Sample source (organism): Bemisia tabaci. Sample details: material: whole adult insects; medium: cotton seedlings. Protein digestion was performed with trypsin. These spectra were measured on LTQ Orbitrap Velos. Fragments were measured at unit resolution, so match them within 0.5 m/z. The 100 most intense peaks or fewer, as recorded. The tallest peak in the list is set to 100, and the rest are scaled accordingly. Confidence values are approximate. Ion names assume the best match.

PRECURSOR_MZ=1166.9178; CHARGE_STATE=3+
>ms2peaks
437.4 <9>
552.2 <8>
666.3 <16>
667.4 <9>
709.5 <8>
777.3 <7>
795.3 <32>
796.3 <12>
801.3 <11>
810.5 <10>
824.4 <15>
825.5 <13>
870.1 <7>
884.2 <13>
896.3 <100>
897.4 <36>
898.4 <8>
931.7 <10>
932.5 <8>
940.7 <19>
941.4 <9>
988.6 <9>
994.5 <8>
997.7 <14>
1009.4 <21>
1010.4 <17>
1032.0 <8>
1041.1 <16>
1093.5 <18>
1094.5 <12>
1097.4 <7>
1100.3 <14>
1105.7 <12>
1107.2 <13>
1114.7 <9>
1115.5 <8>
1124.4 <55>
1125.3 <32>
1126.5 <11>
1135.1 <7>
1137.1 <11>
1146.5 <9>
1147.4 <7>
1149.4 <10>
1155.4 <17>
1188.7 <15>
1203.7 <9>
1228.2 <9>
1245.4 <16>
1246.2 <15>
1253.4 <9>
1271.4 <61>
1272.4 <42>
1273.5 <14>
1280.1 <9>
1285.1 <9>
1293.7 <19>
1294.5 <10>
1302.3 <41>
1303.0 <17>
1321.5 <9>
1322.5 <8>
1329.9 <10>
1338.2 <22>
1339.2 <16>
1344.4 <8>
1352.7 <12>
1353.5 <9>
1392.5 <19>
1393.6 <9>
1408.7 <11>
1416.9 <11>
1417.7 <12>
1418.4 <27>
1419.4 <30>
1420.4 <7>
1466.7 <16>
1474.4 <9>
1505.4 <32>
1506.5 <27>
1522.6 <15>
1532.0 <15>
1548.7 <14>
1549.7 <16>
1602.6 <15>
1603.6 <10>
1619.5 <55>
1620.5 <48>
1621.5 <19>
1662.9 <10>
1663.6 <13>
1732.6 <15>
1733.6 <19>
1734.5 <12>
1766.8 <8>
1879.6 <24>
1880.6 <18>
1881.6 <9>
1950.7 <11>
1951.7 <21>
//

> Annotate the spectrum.
552.2 y(4)
666.3 y(5)
777.3 y(6)-H2O
795.3 y(6)
796.3 y(6) isotope
810.5 b(17)^2+ or y(13)^2+
824.4 b(8)
884.2 b(18)^2+
896.3 y(7)
897.4 y(7) isotope
940.7 b(19)^2+ or y(15)^2+
988.6 b(20)-H2O^2+
994.5 b(10)
997.7 b(20)^2+
1009.4 y(8)
1010.4 y(8) isotope
1032.0 b(21)-H2O^2+
1041.1 b(21)^2+
1093.5 b(11)
1094.5 b(11) isotope
1114.7 b(22)^2+
1124.4 y(9)
1125.3 y(9) isotope
1146.5 y(20)^2+
1203.7 y(21)^2+
1245.4 b(24)^2+
1253.4 y(10)-H2O or y(22)^2+
1271.4 y(10)
1272.4 y(10) isotope
1302.3 b(25)^2+
1321.5 b(13)
1322.5 b(13) isotope
1338.2 y(24)^2+
1352.7 b(26)^2+
1392.5 b(14)
1393.6 b(14) isotope
1418.4 y(11)
1419.4 y(11) isotope
1474.4 b(28)^2+
1505.4 y(12)
1506.5 y(12) isotope
1522.6 y(28)^2+ or b(29)-H2O^2+
1532.0 b(29)^2+
1548.7 b(16)
1549.7 b(16) isotope
1619.5 y(13)
1620.5 y(13) isotope
1662.9 b(31)^2+
1732.6 y(14)
1733.6 y(14) isotope
1766.8 b(18)
1879.6 y(15)
1880.6 y(15) isotope
1950.7 y(16)

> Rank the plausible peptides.
LKDVGPVDGLVNNAGVAFINSFFDITENDFDR
Assignment confidence: 0.90
Close rivals: none

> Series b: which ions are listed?
b8, b10, b11, b13, b14, b16, b18, b20, b21, b22, b24, b25, b26, b28, b29 and b31.